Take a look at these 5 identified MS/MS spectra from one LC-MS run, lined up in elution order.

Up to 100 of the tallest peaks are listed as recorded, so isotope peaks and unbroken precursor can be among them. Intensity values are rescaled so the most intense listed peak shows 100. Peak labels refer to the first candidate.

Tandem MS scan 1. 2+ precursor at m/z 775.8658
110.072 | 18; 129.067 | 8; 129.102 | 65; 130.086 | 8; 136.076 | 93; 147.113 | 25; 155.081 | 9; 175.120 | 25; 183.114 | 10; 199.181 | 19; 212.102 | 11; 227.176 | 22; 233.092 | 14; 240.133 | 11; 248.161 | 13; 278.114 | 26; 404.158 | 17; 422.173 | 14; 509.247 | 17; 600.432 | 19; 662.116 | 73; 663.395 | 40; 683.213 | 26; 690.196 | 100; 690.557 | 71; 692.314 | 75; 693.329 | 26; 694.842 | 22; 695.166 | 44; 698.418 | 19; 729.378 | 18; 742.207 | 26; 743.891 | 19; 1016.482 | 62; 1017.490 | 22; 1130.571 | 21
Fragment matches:
m/z 147.11: y1
m/z 248.16: y2
m/z 729.38: y7
m/z 1016.48: y10
m/z 278.11: b2
m/z 422.17: b4
m/z 693.33: b7
m/z 129.10: y1-H2O
m/z 130.09: y1-NH3
m/z 404.16: b4-H2O
m/z 110.07: H immonium
m/z 136.08: Y immonium
m/z 1017.49: y10 13C
Candidates, best first: {"YNGSISAEHGVGMTK": 0.99}
Share of listed intensity explained: 37%; Bond coverage: 7 of 14; Residues whose order the peaks leave open: Y1-N2, G3-S4, S6-A7, H9-M13

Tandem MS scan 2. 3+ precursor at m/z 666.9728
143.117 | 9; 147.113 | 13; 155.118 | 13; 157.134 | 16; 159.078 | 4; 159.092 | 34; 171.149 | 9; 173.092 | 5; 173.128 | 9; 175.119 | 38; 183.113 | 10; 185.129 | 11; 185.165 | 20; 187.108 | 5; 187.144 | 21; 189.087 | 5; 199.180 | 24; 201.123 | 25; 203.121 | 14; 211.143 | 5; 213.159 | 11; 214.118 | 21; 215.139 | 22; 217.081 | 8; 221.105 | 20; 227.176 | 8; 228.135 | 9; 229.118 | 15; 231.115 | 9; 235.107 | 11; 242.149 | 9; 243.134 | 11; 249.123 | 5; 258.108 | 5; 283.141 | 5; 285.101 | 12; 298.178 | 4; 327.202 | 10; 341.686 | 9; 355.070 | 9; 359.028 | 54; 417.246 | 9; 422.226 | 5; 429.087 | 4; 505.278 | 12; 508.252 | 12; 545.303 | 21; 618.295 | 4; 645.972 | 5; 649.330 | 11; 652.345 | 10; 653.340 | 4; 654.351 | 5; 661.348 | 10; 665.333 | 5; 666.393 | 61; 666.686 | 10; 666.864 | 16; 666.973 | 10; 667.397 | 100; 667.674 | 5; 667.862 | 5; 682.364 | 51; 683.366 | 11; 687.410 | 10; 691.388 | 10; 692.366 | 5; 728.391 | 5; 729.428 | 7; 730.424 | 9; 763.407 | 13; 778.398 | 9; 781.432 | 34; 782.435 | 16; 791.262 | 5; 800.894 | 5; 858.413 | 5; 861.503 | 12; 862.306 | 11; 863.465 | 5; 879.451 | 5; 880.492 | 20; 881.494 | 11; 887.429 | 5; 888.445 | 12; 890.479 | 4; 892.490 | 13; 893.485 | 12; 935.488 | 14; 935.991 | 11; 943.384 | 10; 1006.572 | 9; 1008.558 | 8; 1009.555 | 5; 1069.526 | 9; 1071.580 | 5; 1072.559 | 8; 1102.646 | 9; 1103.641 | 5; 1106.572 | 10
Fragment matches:
m/z 175.12: y1
m/z 417.25: y3
m/z 545.30: y4
m/z 682.36: y5
m/z 341.69: y5 2+
m/z 781.43: y6
m/z 880.49: y7
m/z 1008.56: y8
m/z 285.10: b2
m/z 791.26: b6
m/z 862.31: b7
m/z 665.33: y5-NH3
m/z 863.47: y7-NH3
m/z 221.11: b2-CH4SO
m/z 666.97: prec 3+
m/z 327.20: int. QVV
m/z 508.25: int. HQLE
m/z 683.37: y5 13C
m/z 782.44: y6 13C
m/z 881.49: y7 13C
m/z 1009.56: y8 13C
Candidates, best first: {"M[+15.9949]HDFEDAEQVVHQLER": 0.99}
Share of listed intensity explained: 25%; Bond coverage: 10 of 15; Residues whose order the peaks leave open: M1-H2, D3-D6, L14-E15

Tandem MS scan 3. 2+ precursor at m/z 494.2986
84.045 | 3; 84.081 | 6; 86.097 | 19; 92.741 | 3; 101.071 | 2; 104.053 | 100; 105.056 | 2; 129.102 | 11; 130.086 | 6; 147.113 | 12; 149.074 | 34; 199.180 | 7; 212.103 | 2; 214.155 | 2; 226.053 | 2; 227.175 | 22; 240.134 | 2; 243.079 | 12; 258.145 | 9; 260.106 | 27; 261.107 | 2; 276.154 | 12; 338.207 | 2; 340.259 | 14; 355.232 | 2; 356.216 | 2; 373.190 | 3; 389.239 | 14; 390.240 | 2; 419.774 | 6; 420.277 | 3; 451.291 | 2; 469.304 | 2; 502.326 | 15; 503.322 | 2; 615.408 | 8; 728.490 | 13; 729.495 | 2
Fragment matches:
m/z 147.11: y1
m/z 276.15: y2
m/z 389.24: y3
m/z 502.33: y4
m/z 615.41: y5
m/z 728.49: y6
m/z 260.11: b2
m/z 373.19: b3
m/z 129.10: y1-H2O
m/z 130.09: y1-NH3
m/z 258.15: y2-H2O
m/z 419.77: y7-H2O 2+
m/z 243.08: b2-NH3
m/z 199.18: int. LI-CO
m/z 227.18: int. LI
m/z 338.21: int. LLE-H2O
m/z 340.26: int. LIL
m/z 355.23: int. QLI
m/z 356.22: int. LLE
m/z 469.30: int. ILLE
m/z 84.05: E-H2O immonium
m/z 84.08: K-NH3 immonium
m/z 86.10: L/I immonium
m/z 101.07: Q immonium
m/z 104.05: M immonium
m/z 105.06: M immonium 13C
m/z 261.11: b2 13C
m/z 390.24: y3 13C
m/z 420.28: y7-H2O 2+ 13C
m/z 729.50: y6 13C
Candidates, best first: {"MQLILLEK": 0.99}
Share of listed intensity explained: 87%; Bond coverage: 6 of 7; Residues whose order the peaks leave open: M1-Q2

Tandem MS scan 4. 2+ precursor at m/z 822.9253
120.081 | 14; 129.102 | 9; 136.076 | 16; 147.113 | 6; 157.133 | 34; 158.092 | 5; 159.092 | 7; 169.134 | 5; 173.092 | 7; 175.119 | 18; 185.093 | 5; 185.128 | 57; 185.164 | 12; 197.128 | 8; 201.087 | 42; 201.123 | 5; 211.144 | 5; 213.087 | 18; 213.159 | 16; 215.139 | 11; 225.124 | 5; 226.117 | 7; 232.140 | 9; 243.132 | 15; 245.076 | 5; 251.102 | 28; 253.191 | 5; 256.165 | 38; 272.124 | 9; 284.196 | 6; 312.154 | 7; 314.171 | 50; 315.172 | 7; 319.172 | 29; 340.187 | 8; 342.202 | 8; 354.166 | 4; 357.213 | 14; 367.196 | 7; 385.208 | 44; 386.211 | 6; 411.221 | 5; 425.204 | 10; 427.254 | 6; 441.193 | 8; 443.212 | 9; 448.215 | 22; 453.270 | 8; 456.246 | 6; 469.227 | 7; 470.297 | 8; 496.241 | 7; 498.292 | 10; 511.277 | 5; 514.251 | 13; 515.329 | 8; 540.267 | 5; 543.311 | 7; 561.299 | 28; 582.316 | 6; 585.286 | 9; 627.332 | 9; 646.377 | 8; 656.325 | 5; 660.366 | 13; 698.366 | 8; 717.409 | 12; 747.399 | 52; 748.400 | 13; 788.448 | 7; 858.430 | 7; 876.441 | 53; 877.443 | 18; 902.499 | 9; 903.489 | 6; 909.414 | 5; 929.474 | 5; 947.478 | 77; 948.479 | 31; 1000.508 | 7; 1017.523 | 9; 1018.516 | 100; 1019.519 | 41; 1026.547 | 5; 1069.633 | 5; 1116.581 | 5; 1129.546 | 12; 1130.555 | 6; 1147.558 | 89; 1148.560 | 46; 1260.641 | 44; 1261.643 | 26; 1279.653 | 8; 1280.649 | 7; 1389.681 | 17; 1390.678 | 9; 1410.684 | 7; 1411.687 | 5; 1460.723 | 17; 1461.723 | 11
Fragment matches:
m/z 175.12: y1
m/z 232.14: y2
m/z 319.17: y3
m/z 448.22: y4
m/z 561.30: y5
m/z 660.37: y6
m/z 747.40: y7
m/z 876.44: y8
m/z 947.48: y9
m/z 1018.52: y10
m/z 1147.56: y11
m/z 1260.64: y12
m/z 1389.68: y13
m/z 1460.72: y14
m/z 185.13: b2
m/z 256.17: b3
m/z 385.21: b4
m/z 498.29: b5
m/z 627.33: b6
m/z 698.37: b7
m/z 158.09: y1-NH3
m/z 858.43: y8-H2O
m/z 929.47: y9-H2O
m/z 1000.51: y10-H2O
m/z 1129.55: y11-H2O
m/z 367.20: b4-H2O
m/z 157.13: a2
m/z 357.21: a4
m/z 470.30: a5
m/z 173.09: int. AE-CO
m/z 185.16: int. VL-CO
m/z 201.09: int. AE
m/z 213.16: int. VL
m/z 215.14: int. EL-CO
m/z 225.12: int. EL-H2O
m/z 243.13: int. EL
m/z 272.12: int. EAA
m/z 314.17: int. LAE
m/z 342.20: int. VLE
m/z 427.25: int. LAEL
m/z 443.21: int. AELE
m/z 315.17: int. LAE 13C
m/z 386.21: b4 13C
m/z 748.40: y7 13C
m/z 877.44: y8 13C
m/z 948.48: y9 13C
m/z 1019.52: y10 13C
m/z 1130.56: y11-H2O 13C
m/z 1148.56: y11 13C
m/z 1261.64: y12 13C
m/z 1390.68: y13 13C
m/z 1461.72: y14 13C
Candidates, best first: {"ALAELEAAESVLESGR": 0.99}
Share of listed intensity explained: 77%; Bond coverage: 14 of 15; Residues whose order the peaks leave open: A1-L2

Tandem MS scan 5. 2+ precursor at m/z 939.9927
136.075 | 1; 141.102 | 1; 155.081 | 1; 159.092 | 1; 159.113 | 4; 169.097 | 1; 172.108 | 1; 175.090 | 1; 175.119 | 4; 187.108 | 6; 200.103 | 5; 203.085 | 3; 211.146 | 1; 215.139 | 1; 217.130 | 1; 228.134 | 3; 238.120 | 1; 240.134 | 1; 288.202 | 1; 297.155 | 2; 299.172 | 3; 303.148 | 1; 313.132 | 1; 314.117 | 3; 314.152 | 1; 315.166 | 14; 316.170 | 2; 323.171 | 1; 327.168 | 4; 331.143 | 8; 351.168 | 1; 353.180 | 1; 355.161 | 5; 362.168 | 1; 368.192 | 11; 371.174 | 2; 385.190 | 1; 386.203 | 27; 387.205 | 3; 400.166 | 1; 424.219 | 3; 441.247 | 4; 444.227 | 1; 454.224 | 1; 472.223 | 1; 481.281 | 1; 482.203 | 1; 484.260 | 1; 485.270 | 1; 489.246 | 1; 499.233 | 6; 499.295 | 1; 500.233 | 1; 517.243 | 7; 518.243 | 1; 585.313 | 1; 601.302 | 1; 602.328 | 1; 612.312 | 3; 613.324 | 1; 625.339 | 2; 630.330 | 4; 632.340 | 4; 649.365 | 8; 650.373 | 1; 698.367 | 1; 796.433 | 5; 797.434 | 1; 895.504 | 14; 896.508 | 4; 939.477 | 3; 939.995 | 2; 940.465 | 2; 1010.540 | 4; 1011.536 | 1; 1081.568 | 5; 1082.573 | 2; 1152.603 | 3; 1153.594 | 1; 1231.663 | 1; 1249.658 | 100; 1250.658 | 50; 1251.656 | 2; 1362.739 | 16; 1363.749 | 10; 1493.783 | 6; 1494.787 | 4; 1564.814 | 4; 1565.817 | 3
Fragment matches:
m/z 175.12: y1
m/z 288.20: y2
m/z 649.37: y5
m/z 796.43: y6
m/z 895.50: y7
m/z 1010.54: y8
m/z 1081.57: y9
m/z 1152.60: y10
m/z 1249.66: y11
m/z 625.34: y11 2+
m/z 1362.74: y12
m/z 1493.78: y13
m/z 1564.81: y14
m/z 187.11: b2
m/z 315.17: b3
m/z 386.20: b4
m/z 517.24: b5
m/z 630.33: b6
m/z 632.34: y5-NH3
m/z 169.10: b2-H2O
m/z 297.16: b3-H2O
m/z 368.19: b4-H2O
m/z 499.23: b5-H2O
m/z 612.31: b6-H2O
m/z 159.11: a2
m/z 489.25: a5
m/z 940.00: prec 2+
m/z 172.11: int. QA-CO
m/z 175.09: int. AM-CO
m/z 200.10: int. QA
m/z 203.09: int. AM
m/z 211.15: int. LP
m/z 215.14: int. TI
m/z 228.13: int. VQ
m/z 240.13: int. PAA
m/z 299.17: int. VQA
m/z 316.17: int. AML
m/z 331.14: int. QAM
m/z 355.16: int. PAAD
m/z 362.17: int. DVF
m/z 444.23: int. QAML
m/z 601.30: int. PAADVF
m/z 136.08: Y immonium
m/z 387.21: b4 13C
m/z 500.23: b5-H2O 13C
m/z 518.24: b5 13C
m/z 650.37: y5 13C
m/z 797.43: y6 13C
m/z 896.51: y7 13C
m/z 1011.54: y8 13C
m/z 1082.57: y9 13C
m/z 1250.66: y11 13C
m/z 1251.66: y11 13C2
m/z 1363.75: y12 13C
m/z 1494.79: y13 13C
m/z 1565.82: y14 13C
Candidates, best first: {"SVQAMLPAADVFPYTIR": 0.99}
Share of listed intensity explained: 90%; Bond coverage: 13 of 16; Residues whose order the peaks leave open: S1-V2, P13-T15

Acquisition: Enzyme: trypsin. MS/MS acquired on Q Exactive.